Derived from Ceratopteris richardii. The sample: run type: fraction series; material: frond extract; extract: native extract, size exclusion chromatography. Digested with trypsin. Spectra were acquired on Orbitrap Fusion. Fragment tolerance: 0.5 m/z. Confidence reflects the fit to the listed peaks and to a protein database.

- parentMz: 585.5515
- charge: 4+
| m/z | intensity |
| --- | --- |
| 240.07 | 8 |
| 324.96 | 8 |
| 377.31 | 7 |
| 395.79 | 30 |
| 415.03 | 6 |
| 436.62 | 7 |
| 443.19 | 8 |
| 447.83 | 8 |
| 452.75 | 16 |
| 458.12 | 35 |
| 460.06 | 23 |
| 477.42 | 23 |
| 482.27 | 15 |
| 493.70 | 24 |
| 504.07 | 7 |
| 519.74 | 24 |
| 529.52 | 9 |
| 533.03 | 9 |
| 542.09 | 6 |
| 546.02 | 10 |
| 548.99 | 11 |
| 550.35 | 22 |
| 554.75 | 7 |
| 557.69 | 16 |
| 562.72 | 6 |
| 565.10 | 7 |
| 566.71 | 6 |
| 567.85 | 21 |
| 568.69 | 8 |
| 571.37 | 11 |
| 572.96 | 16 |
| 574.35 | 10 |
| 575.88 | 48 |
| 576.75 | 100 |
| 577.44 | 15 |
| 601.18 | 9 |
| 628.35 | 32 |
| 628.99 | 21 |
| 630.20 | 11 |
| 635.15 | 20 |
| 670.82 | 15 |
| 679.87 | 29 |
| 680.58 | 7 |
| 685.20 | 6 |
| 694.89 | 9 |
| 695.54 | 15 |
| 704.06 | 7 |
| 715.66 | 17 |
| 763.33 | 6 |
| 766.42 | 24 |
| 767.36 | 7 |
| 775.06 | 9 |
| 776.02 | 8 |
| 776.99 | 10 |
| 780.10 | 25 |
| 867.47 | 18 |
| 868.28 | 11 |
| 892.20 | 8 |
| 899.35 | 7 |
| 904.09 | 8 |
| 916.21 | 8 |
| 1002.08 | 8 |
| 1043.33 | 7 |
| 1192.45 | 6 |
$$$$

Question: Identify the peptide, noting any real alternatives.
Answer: EQAKPVQEAVEKPDSDKPTSR, very high

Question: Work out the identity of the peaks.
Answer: y17³⁺ = 628.35 | y7²⁺ = 395.79 | y12²⁺ = 679.87 | y14²⁺ = 780.10 | b14-H2O²⁺ = 766.42 | y13³⁺ = 477.42 | y4 = 460.06 | b16-H2O²⁺ = 867.47 | y13²⁺ = 715.66 | y5-NH3 = 571.37 | y19³⁺ = 694.89 | b2-H2O = 240.07 | y4-NH3 = 443.19 | b7-H2O = 763.33

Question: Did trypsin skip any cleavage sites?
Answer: No missed sites.

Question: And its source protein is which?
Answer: CS domain-containing protein (KP509_26G050300, A0A8T2RNF3), residues 117 to 137.

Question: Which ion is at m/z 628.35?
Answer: m/z 628.35 is due to y17³⁺, that is, the last 17 residues (PVQEAVEKPDSDKPTSR), charge 3+.